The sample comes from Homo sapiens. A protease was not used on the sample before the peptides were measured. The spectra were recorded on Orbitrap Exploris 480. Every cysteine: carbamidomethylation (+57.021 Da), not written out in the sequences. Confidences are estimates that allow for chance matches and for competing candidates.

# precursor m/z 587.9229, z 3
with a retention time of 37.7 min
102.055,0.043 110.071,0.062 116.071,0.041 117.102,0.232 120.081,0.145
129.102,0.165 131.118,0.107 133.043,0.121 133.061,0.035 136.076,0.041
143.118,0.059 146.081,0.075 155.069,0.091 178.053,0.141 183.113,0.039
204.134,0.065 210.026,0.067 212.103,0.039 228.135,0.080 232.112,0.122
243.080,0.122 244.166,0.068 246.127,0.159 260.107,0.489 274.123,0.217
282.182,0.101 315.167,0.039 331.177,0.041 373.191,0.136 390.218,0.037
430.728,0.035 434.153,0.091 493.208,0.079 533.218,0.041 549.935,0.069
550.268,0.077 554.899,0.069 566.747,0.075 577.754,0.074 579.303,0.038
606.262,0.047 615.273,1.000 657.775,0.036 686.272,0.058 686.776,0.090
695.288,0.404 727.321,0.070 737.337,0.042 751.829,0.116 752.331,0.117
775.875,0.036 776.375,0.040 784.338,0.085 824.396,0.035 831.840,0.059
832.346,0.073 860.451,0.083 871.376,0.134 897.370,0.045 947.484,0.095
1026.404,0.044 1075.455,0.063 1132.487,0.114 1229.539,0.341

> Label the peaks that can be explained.
102.06 -> imm. E, 110.07 -> imm. H, 120.08 -> imm. F, 133.04 -> imm. C(cam), 204.13 -> y2, 212.10 -> internal PGG, 232.11 -> a2, 246.13 -> internal CL-CO, 260.11 -> b2, 274.12 -> internal CL, 315.17 -> y3-H2O, 373.19 -> b3, 434.15 -> internal CLC, 493.21 -> y4, 533.22 -> b4, 554.90 -> y15^3, 566.75 -> y11^2, 606.26 -> y12-H2O^2, 615.27 -> y12^2, 686.78 -> y13-NH3^2, 695.29 -> y13^2, 727.32 -> y6, 751.83 -> y14^2, 752.33 -> y14^2 iso1, 784.34 -> y7, 831.84 -> y15^2, 832.35 -> y15^2 iso1, 871.38 -> y8, 1075.46 -> y10, 1132.49 -> b11, 1229.54 -> y12

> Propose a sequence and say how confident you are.
VCLCPGGFSGPHCEKG, almost certain